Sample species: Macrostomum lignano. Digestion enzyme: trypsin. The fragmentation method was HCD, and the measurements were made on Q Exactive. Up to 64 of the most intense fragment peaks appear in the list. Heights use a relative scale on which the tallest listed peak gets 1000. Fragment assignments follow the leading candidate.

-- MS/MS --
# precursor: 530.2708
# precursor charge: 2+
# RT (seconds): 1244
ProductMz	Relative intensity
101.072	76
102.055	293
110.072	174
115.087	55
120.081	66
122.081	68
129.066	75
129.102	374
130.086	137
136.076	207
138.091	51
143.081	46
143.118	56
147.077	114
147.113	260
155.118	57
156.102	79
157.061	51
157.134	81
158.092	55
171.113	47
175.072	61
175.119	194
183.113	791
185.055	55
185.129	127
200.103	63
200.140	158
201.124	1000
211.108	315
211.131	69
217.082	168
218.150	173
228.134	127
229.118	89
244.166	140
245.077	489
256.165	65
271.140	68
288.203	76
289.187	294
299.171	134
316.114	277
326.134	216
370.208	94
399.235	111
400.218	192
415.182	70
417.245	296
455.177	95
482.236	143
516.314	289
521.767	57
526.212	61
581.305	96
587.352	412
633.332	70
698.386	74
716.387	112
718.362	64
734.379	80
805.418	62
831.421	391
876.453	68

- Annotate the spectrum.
  - y(1), 147.113
- y(2), 218.150
- y(3), 289.187
- y(4), 417.245
- y(5), 516.314
- y(6), 587.352
- y(7), 716.387
- y(8), 831.421
- b(2), 229.118
- y(1)-H2O, 129.102
- y(1)-NH3, 130.086
- y(2)-H2O, 200.140
- y(4)-H2O, 399.235
- y(4)-NH3, 400.218
- y(7)-H2O, 698.386
- b(2)-H2O, 211.108
- b(3)-H2O, 326.134
- b(4)-H2O, 455.177
- b(5)-H2O, 526.212
- a(1), 102.055
- a(2), 201.124
- internal AA-CO, 115.087
- internal AA, 143.081
- internal AV-CO, 143.118
- internal AV, 171.113
- internal QA, 200.103
- internal DE-CO, 217.082
- internal VQ, 228.134
- internal DE, 245.077
- internal QAA, 271.140
- internal AVQ, 299.171
- internal DEA, 316.114
- internal AVQA, 370.208
- internal VDEA, 415.182
- Imm-Q, 101.072

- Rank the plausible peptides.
  #1 EVDEAVQAAK: 0.99

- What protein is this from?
  Pyruvate dehydrogenase E1 component subunit alpha (A0A1I8HX36), residues 521 to 530 (shared; other genes: 2).

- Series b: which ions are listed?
  b2.

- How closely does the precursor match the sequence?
  The theoretical m/z is 530.2695, which gives an error of +2.5 ppm.